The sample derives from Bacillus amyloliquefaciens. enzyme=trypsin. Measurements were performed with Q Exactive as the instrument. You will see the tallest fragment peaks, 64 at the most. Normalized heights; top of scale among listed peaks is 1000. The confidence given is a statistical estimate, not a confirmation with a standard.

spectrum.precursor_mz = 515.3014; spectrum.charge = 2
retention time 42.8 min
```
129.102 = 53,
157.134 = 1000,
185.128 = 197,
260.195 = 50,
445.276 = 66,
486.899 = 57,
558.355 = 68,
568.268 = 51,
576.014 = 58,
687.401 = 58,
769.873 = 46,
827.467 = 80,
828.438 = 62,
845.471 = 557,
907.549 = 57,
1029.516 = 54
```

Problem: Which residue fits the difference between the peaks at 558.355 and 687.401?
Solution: The observed gap, 129.046, agrees with the residue mass of glutamate (E), 129.043.

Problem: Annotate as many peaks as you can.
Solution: {"157.13": "a2", "845.47": "y8", "185.13": "b2", "827.47": "y8-H2O", "558.36": "y5", "445.28": "y4", "828.44": "y8-NH3", "687.40": "y6", "129.10": "y1-H2O", "260.20": "y2"}

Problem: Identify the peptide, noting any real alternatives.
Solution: AIGTEIGQLK
Reliability: confident

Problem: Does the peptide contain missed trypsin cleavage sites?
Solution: No missed cleavages.

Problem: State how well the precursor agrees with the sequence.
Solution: We calculate m/z 515.3006, so the error is +1.6 ppm.

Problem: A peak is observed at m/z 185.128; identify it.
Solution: The annotation at m/z 185.128 is b2, which stands for the first 2 residues (AI), charge 1+.